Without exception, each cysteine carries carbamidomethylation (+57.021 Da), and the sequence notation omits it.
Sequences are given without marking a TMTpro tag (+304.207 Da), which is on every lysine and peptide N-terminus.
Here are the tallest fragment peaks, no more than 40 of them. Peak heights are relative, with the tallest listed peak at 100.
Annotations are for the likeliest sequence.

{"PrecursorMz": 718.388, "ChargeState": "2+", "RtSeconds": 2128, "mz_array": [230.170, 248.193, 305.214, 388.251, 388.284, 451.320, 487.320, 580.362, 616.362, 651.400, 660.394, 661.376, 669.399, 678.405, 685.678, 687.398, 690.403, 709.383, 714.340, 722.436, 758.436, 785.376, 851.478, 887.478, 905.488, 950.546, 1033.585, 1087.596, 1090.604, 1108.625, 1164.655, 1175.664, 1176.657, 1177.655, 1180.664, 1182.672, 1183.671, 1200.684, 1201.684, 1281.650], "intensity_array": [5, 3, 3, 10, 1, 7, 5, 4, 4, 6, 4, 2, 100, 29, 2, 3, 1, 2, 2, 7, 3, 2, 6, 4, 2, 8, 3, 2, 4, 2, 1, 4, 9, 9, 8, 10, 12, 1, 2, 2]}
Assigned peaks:
451.320  y1+
580.362  y2+
651.400  y3+
722.436  y4+
851.478  y5+
950.546  y6+
714.340  b3+
785.376  b4+
487.320  b2-H3PO4+
616.362  b3-H3PO4+
687.398  b4-H3PO4+
758.436  b5-H3PO4+
887.478  b6-H3PO4+
669.399  prec-H3PO4++
709.383  prec-H2O++
305.214  intact tag
What it could be:
1. T(+79.97)VEAAEK (firm, 99%)
Formula: C47[13C]14H105N10[15N]4O22P
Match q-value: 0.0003
From protein: Ribosome quality control complex subunit NEMF (NEMF, O60524)
Location: 490-496
Precursor neutral mass: 1434.761 Da
Order not shown by the fragments: none

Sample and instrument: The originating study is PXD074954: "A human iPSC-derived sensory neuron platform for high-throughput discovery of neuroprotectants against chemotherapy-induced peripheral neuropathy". Sample species: Homo sapiens. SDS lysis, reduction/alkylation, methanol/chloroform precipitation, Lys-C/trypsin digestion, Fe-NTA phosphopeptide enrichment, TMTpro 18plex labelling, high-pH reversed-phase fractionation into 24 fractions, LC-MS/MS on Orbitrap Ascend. Sample conditions: run type: fraction series; extract: Fe-NTA phosphopeptide enrichment; fraction: 9. The proteins were cleaved with trypsin. Data were collected with HCD fragmentation on Orbitrap Ascend.